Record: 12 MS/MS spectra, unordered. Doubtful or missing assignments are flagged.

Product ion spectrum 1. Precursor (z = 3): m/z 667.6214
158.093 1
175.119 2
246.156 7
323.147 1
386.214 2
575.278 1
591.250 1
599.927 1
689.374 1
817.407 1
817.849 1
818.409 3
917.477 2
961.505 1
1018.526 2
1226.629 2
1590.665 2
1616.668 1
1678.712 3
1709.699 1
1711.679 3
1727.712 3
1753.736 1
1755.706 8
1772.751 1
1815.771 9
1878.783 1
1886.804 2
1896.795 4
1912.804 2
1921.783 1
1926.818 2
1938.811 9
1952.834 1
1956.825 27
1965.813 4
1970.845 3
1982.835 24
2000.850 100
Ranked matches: no peptide assigned
Observed mass: 1999.842 Da

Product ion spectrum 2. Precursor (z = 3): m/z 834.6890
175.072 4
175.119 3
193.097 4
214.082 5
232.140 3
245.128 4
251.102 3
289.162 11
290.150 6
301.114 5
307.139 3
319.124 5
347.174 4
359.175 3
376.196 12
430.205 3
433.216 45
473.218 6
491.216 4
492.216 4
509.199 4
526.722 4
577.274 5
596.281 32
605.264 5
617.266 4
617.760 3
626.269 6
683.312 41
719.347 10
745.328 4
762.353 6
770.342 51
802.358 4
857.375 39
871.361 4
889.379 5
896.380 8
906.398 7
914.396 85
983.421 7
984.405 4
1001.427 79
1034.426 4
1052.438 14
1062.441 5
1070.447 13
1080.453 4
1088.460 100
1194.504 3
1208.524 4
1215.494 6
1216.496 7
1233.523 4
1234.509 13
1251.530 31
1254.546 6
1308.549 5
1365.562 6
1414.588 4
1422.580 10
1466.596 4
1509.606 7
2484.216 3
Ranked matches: none found
Observed mass: 2501.045 Da

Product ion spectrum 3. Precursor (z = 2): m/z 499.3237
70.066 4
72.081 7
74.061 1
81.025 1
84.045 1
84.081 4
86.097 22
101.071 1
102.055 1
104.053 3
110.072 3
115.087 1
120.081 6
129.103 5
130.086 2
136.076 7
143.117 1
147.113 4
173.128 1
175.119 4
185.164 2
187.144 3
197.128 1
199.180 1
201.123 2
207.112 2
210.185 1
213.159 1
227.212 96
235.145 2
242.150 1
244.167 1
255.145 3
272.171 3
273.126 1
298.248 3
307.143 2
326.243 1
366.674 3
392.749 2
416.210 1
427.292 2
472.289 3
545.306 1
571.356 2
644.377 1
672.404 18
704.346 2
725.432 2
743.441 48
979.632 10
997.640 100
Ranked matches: no reliable match
Observed mass: 996.633 Da

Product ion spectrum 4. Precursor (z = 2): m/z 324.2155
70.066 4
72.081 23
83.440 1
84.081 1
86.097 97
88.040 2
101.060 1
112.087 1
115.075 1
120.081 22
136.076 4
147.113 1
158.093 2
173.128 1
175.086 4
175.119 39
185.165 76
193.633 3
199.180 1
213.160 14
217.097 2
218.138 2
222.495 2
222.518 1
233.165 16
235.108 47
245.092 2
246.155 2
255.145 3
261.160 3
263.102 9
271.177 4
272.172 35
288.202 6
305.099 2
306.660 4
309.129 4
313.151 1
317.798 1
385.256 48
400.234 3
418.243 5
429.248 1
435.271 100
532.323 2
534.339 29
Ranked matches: no confident match
Observed mass: 646.416 Da

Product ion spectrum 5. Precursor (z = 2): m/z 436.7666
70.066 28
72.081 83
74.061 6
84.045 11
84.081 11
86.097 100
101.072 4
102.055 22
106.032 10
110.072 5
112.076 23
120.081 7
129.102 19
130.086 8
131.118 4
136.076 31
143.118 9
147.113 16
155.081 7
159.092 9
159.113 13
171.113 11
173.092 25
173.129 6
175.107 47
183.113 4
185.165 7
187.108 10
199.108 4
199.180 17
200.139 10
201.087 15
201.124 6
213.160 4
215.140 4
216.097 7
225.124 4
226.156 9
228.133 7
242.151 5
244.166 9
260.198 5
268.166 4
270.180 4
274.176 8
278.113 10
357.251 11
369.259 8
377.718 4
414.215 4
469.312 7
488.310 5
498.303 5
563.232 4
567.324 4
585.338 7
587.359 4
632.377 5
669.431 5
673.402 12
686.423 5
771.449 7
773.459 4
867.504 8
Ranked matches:
1) VSVVMPLK [85%]
Chemical formula: C40H73N9O10S; Theoretical neutral mass: 871.5201 Da; Observed mass: 871.519 Da
Interpreted peaks:
70.066 28 imm P
72.081 83 imm V
74.061 6 ?
84.045 11 ?
84.081 11 imm K-NH3
86.097 100 imm L/I
101.072 4 ?
102.055 22 ?
106.032 10 ?
110.072 5 ?
112.076 23 ?
120.081 7 ?
129.102 19 y1-H2O
130.086 8 y1-NH3
131.118 4 ?
136.076 31 ?
143.118 9 ?
147.113 16 y1
155.081 7 ?
159.092 9 ?
159.113 13 a2
171.113 11 ?
173.092 25 ?
173.129 6 ?
175.107 47 ?
183.113 4 ?
185.165 7 ?
187.108 10 b2
199.108 4 ?
199.180 17 ?
200.139 10 ?
201.087 15 ?
201.124 6 ?
213.160 4 ?
215.140 4 ?
216.097 7 ?
225.124 4 ?
226.156 9 ?
228.133 7 ?
242.151 5 ?
244.166 9 ?
260.198 5 y2
268.166 4 b3-H2O
270.180 4 ?
274.176 8 ?
278.113 10 ?
357.251 11 y3
369.259 8 ?
377.718 4 ?
414.215 4 ?
469.312 7 ?
488.310 5 ?
498.303 5 ?
563.232 4 ?
567.324 4 ?
585.338 7 ?
587.359 4 y5
632.377 5 ?
669.431 5 ?
673.402 12 ?
686.423 5 y6
771.449 7 ?
773.459 4 y7
867.504 8 ?

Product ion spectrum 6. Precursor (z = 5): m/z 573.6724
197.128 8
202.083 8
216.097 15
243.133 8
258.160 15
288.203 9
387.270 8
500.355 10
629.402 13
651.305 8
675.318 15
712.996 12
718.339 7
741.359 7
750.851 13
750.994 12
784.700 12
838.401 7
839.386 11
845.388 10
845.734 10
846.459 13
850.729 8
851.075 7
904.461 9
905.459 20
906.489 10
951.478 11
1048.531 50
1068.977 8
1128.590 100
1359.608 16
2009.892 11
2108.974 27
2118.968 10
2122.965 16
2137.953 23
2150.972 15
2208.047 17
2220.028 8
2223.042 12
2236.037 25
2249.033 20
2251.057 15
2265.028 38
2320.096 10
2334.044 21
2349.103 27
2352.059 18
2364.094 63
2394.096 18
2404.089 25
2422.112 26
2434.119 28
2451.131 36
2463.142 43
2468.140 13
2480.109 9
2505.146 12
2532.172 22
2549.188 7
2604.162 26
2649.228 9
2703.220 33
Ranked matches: no peptide assigned
Observed mass: 2863.326 Da

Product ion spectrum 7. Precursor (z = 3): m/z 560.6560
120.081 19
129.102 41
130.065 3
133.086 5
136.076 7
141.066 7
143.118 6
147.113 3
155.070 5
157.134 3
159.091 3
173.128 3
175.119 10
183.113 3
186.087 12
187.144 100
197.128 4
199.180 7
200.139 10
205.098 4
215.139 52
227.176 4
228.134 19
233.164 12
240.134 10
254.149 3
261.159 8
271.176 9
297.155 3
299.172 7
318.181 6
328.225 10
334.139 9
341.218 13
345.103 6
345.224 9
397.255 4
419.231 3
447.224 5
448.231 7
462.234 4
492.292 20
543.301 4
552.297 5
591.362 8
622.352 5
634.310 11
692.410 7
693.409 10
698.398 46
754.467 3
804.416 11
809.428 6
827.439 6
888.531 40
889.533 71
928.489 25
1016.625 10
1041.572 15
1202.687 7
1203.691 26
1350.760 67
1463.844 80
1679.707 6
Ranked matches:
1) GGALLNIITEPGFHLK [98%]
Chemical formula: C78H126N20O21; Theoretical neutral mass: 1678.9406 Da; Observed mass: 1678.946 Da
Interpreted peaks:
120.081 19 imm F
129.102 41 y1-H2O
130.065 3 ?
133.086 5 ?
136.076 7 ?
141.066 7 ?
143.118 6 ?
147.113 3 y1
155.070 5 ?
157.134 3 ?
159.091 3 ?
173.128 3 ?
175.119 10 ?
183.113 3 ?
186.087 12 b3
187.144 100 ?
197.128 4 ?
199.180 7 ?
200.139 10 ?
205.098 4 ?
215.139 52 ?
227.176 4 ?
228.134 19 ?
233.164 12 ?
240.134 10 ?
254.149 3 ?
261.159 8 ?
271.176 9 a4
297.155 3 ?
299.172 7 b4
318.181 6 ?
328.225 10 ?
334.139 9 ?
341.218 13 ?
345.103 6 ?
345.224 9 ?
397.255 4 y3
419.231 3 ?
447.224 5 ?
448.231 7 ?
462.234 4 ?
492.292 20 ?
543.301 4 ?
552.297 5 ?
591.362 8 ?
622.352 5 b7-NH3
634.310 11 ?
692.410 7 ?
693.409 10 ?
698.398 46 y6
754.467 3 ?
804.416 11 ?
809.428 6 y7-H2O
827.439 6 y7
888.531 40 ?
889.533 71 ?
928.489 25 y8
1016.625 10 ?
1041.572 15 y9
1202.687 7 ?
1203.691 26 ?
1350.760 67 ?
1463.844 80 ?
1679.707 6 ?

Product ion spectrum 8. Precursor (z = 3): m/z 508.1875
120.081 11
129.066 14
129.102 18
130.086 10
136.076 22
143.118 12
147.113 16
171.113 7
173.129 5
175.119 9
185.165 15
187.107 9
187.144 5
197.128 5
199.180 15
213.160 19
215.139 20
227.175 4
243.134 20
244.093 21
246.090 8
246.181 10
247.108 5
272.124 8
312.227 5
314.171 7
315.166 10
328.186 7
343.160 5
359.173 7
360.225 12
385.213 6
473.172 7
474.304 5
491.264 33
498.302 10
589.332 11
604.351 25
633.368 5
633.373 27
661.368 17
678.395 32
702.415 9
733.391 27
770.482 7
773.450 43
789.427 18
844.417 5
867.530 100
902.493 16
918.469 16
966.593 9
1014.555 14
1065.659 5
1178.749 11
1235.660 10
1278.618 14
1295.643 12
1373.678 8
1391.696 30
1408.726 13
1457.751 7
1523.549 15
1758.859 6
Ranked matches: no peptide assigned
Observed mass: 1521.541 Da

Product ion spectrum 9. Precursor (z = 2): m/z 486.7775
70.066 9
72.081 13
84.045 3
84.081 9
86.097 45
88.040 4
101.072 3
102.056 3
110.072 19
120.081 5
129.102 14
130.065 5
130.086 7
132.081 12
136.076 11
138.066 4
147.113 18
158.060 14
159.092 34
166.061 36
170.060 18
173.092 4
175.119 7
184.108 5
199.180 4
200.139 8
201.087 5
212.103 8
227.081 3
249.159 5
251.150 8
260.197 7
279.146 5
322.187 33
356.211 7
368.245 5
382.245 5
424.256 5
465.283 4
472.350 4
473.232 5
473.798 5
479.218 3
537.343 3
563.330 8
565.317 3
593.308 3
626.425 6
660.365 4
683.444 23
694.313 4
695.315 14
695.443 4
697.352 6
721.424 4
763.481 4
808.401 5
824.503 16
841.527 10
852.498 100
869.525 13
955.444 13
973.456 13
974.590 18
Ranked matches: unknown
Observed mass: 971.540 Da

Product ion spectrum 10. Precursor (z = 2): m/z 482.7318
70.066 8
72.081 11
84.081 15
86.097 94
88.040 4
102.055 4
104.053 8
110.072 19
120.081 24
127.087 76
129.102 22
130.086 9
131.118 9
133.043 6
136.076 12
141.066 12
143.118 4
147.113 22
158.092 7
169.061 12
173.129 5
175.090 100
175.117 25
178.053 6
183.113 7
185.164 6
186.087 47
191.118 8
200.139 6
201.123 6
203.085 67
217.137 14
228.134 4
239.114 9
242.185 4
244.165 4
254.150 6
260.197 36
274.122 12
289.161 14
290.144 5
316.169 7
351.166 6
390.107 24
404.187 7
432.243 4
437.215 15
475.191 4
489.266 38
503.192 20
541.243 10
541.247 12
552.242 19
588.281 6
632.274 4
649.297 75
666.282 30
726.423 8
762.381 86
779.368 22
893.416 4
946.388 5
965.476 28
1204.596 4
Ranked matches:
1) ANLNDFDR [90%]
Chemical formula: C40H61N13O15; Theoretical neutral mass: 963.4410 Da; Observed mass: 963.449 Da
Interpreted peaks:
70.066 8 ?
72.081 11 ?
84.081 15 ?
86.097 94 imm L/I
88.040 4 imm D
102.055 4 ?
104.053 8 ?
110.072 19 ?
120.081 24 imm F
127.087 76 ?
129.102 22 ?
130.086 9 ?
131.118 9 ?
133.043 6 ?
136.076 12 ?
141.066 12 ?
143.118 4 ?
147.113 22 ?
158.092 7 a2
169.061 12 b2-NH3
173.129 5 ?
175.090 100 ?
175.117 25 y1
178.053 6 ?
183.113 7 ?
185.164 6 ?
186.087 47 b2
191.118 8 ?
200.139 6 ?
201.123 6 ?
203.085 67 ?
217.137 14 ?
228.134 4 ?
239.114 9 ?
242.185 4 ?
244.165 4 ?
254.150 6 ?
260.197 36 ?
274.122 12 ?
289.161 14 ?
290.144 5 y2
316.169 7 ?
351.166 6 ?
390.107 24 ?
404.187 7 ?
432.243 4 ?
437.215 15 y3
475.191 4 ?
489.266 38 ?
503.192 20 ?
541.243 10 ?
541.247 12 ?
552.242 19 y4
588.281 6 ?
632.274 4 ?
649.297 75 ?
666.282 30 y5
726.423 8 ?
762.381 86 ?
779.368 22 y6
893.416 4 y7
946.388 5 ?
965.476 28 ?
1204.596 4 ?

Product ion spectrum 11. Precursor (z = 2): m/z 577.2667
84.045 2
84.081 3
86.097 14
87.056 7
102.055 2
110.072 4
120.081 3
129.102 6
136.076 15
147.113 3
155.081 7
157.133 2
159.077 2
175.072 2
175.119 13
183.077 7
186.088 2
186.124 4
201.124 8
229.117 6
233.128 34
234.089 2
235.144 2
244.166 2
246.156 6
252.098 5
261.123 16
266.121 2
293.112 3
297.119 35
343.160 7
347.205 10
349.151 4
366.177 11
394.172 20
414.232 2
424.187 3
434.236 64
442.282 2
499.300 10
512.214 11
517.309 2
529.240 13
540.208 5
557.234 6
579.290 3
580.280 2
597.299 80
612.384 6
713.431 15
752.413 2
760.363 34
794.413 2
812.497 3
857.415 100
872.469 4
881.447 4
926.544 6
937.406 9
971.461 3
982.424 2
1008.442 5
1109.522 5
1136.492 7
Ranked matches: no confident match
Observed mass: 1152.519 Da

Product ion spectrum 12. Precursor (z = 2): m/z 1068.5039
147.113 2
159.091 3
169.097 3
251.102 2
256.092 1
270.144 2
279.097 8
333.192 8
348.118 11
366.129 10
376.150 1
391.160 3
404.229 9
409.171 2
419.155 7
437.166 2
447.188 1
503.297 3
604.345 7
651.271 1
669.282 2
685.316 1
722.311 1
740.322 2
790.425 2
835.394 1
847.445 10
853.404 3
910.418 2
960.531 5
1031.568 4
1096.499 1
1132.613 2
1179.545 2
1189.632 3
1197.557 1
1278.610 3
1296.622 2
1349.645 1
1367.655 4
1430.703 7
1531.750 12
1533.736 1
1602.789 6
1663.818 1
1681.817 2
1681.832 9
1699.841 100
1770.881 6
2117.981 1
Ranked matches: no confident match
Observed mass: 2134.993 Da

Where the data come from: The sample was taken from Arabidopsis thaliana. Peptides were produced with trypsin as the protease. Measured on Q Exactive HF. These are deconvoluted peaks, so an ion of higher charge, the precursor included, can appear at its 1+ m/z.